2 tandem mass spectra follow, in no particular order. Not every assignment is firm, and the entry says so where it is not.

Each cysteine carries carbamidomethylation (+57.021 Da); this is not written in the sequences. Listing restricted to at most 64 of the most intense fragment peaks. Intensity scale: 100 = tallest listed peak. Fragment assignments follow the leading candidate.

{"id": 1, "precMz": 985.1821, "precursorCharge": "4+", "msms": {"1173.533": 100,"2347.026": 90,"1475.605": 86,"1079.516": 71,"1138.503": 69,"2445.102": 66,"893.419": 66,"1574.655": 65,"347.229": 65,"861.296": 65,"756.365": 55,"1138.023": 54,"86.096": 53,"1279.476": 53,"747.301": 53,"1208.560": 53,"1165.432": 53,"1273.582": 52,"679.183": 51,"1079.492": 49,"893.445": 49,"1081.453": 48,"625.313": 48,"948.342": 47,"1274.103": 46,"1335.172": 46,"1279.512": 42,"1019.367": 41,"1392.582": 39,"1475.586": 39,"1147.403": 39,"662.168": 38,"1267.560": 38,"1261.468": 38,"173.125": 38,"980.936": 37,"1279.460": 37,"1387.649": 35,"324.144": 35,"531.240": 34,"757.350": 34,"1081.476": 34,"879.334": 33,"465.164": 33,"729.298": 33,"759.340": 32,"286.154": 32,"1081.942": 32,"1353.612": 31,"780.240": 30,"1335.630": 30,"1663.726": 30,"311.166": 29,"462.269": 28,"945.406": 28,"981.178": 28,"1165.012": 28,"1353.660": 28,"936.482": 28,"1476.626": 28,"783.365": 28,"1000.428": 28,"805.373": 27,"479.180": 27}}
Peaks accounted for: nothing assigned
Peptide: unassigned

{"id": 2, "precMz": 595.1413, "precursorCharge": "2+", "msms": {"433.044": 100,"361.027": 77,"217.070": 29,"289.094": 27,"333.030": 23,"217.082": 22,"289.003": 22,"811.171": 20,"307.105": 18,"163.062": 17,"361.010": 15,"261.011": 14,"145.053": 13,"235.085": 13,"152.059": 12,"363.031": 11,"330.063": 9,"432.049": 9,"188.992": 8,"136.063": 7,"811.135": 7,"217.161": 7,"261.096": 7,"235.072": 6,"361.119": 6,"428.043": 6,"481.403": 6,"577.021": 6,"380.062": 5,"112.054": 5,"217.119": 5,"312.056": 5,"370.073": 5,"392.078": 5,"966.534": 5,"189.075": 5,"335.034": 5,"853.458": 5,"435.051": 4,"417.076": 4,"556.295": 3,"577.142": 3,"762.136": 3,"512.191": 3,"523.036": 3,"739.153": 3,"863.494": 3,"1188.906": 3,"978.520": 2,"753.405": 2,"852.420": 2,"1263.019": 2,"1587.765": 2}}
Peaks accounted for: nothing assigned
Peptide: not identified

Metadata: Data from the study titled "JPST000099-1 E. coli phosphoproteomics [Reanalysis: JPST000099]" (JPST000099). In terms of species, the sample is from Escherichia coli. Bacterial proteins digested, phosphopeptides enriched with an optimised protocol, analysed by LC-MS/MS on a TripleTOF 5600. Enzymatic digestion was performed using trypsin. Run on TripleTOF 5600.